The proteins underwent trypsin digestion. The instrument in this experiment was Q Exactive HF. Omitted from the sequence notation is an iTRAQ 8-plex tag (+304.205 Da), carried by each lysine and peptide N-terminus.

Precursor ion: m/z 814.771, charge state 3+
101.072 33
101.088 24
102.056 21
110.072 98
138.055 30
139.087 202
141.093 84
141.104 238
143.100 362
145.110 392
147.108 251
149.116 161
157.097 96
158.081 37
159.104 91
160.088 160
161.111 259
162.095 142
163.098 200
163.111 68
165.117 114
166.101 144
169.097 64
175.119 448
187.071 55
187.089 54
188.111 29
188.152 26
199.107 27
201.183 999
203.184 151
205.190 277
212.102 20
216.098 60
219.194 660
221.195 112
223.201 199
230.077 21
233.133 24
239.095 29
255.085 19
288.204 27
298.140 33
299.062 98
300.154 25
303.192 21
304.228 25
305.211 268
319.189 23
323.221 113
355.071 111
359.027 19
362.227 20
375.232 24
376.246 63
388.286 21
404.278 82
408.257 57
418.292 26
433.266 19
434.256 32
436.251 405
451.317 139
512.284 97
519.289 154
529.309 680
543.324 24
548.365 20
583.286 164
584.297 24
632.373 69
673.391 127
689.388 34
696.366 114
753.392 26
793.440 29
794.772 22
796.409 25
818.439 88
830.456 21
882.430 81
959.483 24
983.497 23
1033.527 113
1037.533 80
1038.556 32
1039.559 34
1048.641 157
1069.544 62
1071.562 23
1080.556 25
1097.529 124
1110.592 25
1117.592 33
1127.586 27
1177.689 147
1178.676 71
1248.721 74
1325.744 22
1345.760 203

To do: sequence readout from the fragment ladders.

A neutral mass of 2441.291 Da follows from the precursor at m/z 814.771 with charge 3+.

y series | from C-terminus | start H2O + H+ (19.018):
y1 175.119: +156.101 = R
y2 288.204: +113.085 = L/I
y3 375.232: +87.028 = S
y5 529.309: +154.077 = a gap that may be G + P (this step gives no order)
y7 1048.641: +519.332 = a gap that may be K(+304.21) + S (this step gives no order)
y8 1177.689: +129.048 = E
y9 1248.721: +71.032 = A
y10 1345.760: +97.039 = P
Spacing between the final y ion and MH+: 1096.54 = an unread stretch

b series, N-terminal end first, starting from the mass of a proton (1.007):
b1 436.251: +435.244 = M with the terminal +304.21
b2 583.286: +147.035 = M(+15.99)
b3 696.366: +113.080 = L/I
b4 753.392: +57.026 = G
b5 882.430: +129.038 = E
b6 983.497: +101.067 = T
b7 1097.529: +114.032 = N

What the steps support is MM[Oxidation]LGETNPAE[519.332][154.077]SLR; they leave the rest open. Each L may be isoleucine.

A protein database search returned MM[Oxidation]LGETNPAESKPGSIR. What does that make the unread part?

- SK[iTRAQ8plex]: calculated 519.332, observed 519.332
- PG: calculated 154.074, observed 154.077
Its calculated mass is 2441.287 Da, and the precursor gives 2441.291.

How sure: 95%
Labelled peaks: 102.056 immonium E, 175.119 y1, 288.204 y2, 298.140 int. PAE, 300.154 int. LGE, 305.211 intact tag, 375.232 y3, 408.257 a1, 436.251 b1, 512.284 y5-NH3, 519.289 b2-CH4SO, 529.309 y5, 583.286 b2, 632.373 b3-CH4SO, 673.391 y10 2+, 696.366 b3, 753.392 b4, 793.440 p-CH4SO 3+, 818.439 b5-CH4SO, 882.430 b5, 983.497 b6, 1033.527 b7-CH4SO, 1048.641 y7, 1069.544 b15-NH3 2+, 1097.529 b7, 1177.689 y8, 1248.721 y9, 1345.760 y10